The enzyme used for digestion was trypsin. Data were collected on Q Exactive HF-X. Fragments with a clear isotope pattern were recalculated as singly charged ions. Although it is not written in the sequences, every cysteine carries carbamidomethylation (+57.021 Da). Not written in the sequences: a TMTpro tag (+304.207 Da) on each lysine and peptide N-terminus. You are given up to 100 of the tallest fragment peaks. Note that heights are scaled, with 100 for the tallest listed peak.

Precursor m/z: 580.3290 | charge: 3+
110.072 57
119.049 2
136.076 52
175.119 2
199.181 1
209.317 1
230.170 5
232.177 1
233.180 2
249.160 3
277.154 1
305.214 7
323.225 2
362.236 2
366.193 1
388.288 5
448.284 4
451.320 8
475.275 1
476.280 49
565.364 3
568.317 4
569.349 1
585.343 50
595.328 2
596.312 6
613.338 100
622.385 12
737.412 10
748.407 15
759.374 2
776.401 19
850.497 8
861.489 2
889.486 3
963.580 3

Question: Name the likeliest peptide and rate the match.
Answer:
* GNHYILN(+0.98)GNK, probability 99%

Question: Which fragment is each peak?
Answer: 110.072 Imm-H, 136.076 Imm-Y, 249.160 internal-YI-CO, 277.154 internal-YI, 305.214 cleaved tag, 362.236 b1, 448.284 a2, 451.320 y1, 476.280 b2, 565.364 y2, 585.343 a3, 595.328 b3-H2O, 596.312 b3-NH3, 613.338 b3, 622.385 y3, 737.412 y4, 748.407 a4, 759.374 b4-NH3, 776.401 b4, 850.497 y5, 861.489 a5, 889.486 b5, 963.580 y6

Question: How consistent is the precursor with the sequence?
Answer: The computed m/z is 580.3292; the error is therefore -0.4 ppm.

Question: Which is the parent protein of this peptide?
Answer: Isovaleryl-CoA dehydrogenase, mitochondrial (IVD, P26440), residues 187 to 196.

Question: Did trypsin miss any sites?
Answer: None present.